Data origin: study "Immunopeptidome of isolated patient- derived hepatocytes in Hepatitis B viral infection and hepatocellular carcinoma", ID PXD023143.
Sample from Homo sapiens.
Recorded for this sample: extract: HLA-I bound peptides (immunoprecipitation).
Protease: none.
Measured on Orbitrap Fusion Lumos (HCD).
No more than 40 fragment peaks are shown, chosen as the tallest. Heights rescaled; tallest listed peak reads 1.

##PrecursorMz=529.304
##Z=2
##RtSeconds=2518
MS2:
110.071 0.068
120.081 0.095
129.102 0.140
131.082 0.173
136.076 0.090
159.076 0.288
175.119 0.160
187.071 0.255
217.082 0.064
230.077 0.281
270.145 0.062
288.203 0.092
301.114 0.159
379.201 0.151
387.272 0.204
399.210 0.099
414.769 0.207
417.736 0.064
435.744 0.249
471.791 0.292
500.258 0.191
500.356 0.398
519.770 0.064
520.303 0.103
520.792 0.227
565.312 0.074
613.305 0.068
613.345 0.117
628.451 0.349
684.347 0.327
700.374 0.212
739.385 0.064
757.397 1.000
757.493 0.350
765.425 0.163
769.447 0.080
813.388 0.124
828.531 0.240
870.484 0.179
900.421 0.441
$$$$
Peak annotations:
ion	m/z
y1 +R	175.119
y2 +L	288.203
y3 +V	387.272
y4 +L	500.356
y5 +K	628.451
y6 +E	757.493
y7 +A	828.531
y7^2+	414.769
y8^2+ +N	471.791
b2 +DN	230.077
b3 +A	301.114
parent-H2O^2+	520.303
parent-NH3^2+	520.792
Leading candidate: DNAEKLVLR
How sure: 99%
Next best: none in contention
PTMs: none | Elemental formula: C45H80N14O15 | Monoisotopic mass: 1056.5928 Da | Bonds covered: 8 of 8 | Species: Homo sapiens | Order not fixed by the main ion series: none
Likely interfering peptide: DALGSLTHSR [z=2] - b2 187.071, y3 399.210, y4 500.258, y5 613.345, y6 700.374, y7 757.397, y8 870.484